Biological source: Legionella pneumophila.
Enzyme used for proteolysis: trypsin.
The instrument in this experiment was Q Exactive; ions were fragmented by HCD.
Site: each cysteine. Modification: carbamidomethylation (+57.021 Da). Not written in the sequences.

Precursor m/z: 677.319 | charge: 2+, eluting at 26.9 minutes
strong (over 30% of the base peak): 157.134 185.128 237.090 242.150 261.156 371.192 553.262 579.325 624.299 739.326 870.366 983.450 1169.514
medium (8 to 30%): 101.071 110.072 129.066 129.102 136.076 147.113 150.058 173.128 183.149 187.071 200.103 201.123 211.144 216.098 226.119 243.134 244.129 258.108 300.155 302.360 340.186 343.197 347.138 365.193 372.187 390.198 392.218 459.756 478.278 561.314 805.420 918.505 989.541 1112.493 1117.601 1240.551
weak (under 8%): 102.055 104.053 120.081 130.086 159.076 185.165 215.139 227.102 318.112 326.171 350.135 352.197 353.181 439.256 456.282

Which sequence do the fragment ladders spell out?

Taking the precursor at m/z 677.319 with its charge of 2+, we get a neutral mass of 1352.623 Da.

The y ions, taken from the C-terminus, build up from water plus a proton (19.018):
y1 147.113: +128.095 = K
y2 261.156: +114.043 = N
y3 390.198: +129.042 = E
y4 553.262: +163.064 = Y
y5 624.299: +71.037 = A
y6 739.326: +115.027 = D
y7 870.366: +131.040 = M
y8 983.450: +113.084 = L/I
y9 1112.493: +129.043 = E
y10 1169.514: +57.021 = G
y11 1240.551: +71.037 = A
How far from the last y ion to MH+? 113.08 = L/I

b ladder from the N-terminus, baseline proton = 1.007:
b2 185.128: +184.121 = a gap that fits A + L/I (order open)
b3 242.150: +57.022 = G
b4 371.192: +129.042 = E

We match the spectrum to LAGELMDAYENK, calculated mass 1352.628 Da. The ladders do not distinguish L from I.

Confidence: almost certain
Ions assigned: int AG-CO = 101.07 | E immonium = 102.06 | M immonium = 104.05 | int AG = 129.07 | y1-H2O = 129.10 | y1-NH3 = 130.09 | Y immonium = 136.08 | y1 = 147.11 | a2 = 157.13 | int GE-CO = 159.08 | b2 = 185.13 | int GE = 187.07 | int EL-CO = 215.14 | b3 = 242.15 | int EL = 243.13 | y2-NH3 = 244.13 | int AGE = 258.11 | y2 = 261.16 | int GEL = 300.16 | int MDA = 318.11 | a4 = 343.20 | int DAY = 350.14 | b4-H2O = 353.18 | b4 = 371.19 | y3-H2O = 372.19 | y3 = 390.20 | y4 = 553.26 | y5 = 624.30 | y6 = 739.33 | y7 = 870.37 | y8 = 983.45 | y9 = 1112.49 | y10 = 1169.51 | y11 = 1240.55